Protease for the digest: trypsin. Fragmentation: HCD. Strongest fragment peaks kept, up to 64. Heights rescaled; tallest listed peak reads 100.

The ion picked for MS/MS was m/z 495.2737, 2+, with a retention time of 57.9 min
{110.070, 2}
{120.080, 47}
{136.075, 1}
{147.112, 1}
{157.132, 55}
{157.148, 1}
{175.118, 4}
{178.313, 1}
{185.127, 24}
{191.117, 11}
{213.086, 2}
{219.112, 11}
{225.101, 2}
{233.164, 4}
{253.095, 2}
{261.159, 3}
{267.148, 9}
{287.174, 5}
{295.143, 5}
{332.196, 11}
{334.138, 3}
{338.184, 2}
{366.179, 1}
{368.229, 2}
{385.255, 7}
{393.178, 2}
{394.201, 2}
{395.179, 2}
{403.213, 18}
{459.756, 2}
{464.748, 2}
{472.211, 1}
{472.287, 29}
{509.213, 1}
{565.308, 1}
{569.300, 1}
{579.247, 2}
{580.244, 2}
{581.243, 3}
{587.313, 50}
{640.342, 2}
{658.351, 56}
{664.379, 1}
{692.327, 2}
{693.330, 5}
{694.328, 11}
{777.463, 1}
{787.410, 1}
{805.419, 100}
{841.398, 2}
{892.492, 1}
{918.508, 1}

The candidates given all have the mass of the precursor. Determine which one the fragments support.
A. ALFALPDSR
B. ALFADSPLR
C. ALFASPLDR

B, that is, ALFADSPLR.

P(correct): 99%
Peaks accounted for: {"y1": 175.118, "y3": 385.255, "y4": 472.287, "y5": 587.313, "y6": 658.351, "y7": 805.419, "y7^2+": 403.213, "y8": 918.508, "y8^2+": 459.756, "b2": 185.127, "b3": 332.196, "y3-17": 368.229, "y5-18": 569.300, "y6-18": 640.342, "y7-18": 787.410, "a2": 157.132, "int(FA-28)": 191.117, "int(FA)": 219.112, "int(LF-28)": 233.164, "int(LF)": 261.159, "int(FAD)": 334.138, "imm(F)": 120.080}